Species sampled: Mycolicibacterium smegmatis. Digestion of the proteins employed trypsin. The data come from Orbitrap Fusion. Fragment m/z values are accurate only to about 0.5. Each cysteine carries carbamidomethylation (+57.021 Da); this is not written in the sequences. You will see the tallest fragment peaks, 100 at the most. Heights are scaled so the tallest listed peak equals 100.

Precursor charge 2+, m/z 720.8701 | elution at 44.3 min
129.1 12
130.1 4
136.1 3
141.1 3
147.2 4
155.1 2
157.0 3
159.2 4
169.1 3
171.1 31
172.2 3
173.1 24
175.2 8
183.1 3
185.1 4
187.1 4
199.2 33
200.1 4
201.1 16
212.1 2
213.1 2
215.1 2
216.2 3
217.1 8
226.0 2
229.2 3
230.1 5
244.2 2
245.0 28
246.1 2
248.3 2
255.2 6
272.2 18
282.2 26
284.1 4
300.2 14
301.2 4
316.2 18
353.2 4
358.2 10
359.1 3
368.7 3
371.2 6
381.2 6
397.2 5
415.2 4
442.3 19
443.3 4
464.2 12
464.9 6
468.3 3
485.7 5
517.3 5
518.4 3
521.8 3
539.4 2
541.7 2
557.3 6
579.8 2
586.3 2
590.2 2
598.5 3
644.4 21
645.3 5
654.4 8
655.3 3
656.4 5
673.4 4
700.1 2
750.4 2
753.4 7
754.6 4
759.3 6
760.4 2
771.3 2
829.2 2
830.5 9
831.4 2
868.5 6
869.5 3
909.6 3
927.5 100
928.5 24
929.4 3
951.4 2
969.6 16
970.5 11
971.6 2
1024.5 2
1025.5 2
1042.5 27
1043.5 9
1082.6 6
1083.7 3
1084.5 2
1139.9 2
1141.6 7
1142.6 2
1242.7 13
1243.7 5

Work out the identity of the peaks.
| m/z | ion |
|---|---|
| 175.2 | y1 |
| 272.2 | y2 |
| 442.3 | y4 |
| 557.3 | y5 |
| 644.4 | y6 |
| 759.3 | y7 |
| 830.5 | y8 |
| 927.5 | y9 |
| 464.2 | y9^2+ |
| 1042.5 | y10 |
| 521.8 | y10^2+ |
| 1242.7 | y12 |
| 199.2 | b2 |
| 300.2 | b3 |
| 255.2 | y2-NH3 |
| 353.2 | y3-H2O |
| 539.4 | y5-H2O |
| 909.6 | y9-H2O |
| 1024.5 | y10-H2O |
| 282.2 | b3-H2O |
| 171.1 | a2 |
| 654.4 | a7 |
| 443.3 | y4 isotope |
| 645.3 | y6 isotope |
| 760.4 | y7 isotope |
| 831.4 | y8 isotope |
| 928.5 | y9 isotope |
| 1043.5 | y10 isotope |
| 1243.7 | y12 isotope |

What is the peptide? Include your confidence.
  VVTVDPADSDAVPR - almost certain, 99%

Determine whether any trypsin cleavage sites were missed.
Zero missed sites.

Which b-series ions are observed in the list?
b2 and b3.